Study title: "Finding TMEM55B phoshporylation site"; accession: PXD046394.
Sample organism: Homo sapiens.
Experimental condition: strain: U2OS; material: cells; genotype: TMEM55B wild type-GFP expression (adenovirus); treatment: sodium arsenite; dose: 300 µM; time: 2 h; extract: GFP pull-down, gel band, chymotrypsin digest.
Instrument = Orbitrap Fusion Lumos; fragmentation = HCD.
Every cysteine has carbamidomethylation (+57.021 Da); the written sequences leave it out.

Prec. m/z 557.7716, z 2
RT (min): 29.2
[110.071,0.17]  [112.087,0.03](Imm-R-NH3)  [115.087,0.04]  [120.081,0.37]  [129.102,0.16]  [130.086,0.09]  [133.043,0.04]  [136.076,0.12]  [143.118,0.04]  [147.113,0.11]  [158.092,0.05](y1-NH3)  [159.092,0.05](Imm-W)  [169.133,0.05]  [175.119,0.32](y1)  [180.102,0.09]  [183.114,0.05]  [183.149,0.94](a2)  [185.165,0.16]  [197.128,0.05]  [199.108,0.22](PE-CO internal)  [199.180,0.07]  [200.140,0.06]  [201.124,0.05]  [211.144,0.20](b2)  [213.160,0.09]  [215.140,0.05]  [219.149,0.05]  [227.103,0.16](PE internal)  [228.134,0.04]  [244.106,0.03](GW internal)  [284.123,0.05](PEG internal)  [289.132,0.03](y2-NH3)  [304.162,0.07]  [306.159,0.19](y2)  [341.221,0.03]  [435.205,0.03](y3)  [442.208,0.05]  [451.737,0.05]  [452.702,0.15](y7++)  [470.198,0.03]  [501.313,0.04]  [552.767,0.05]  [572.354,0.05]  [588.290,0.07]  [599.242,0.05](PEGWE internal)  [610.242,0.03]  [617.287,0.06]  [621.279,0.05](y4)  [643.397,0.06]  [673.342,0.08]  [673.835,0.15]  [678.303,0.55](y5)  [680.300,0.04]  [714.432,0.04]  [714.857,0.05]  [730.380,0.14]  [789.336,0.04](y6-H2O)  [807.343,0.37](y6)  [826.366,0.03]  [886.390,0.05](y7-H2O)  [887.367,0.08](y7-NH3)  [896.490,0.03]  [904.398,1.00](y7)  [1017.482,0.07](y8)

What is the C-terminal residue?
Arginine [R].

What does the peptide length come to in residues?
A total of 9 residues.

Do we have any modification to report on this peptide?
No, none to report.

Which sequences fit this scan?
PLPEGWEMR, probability 99%

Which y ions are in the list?
y1, y2, y3, y4, y5, y6, y7 and y8.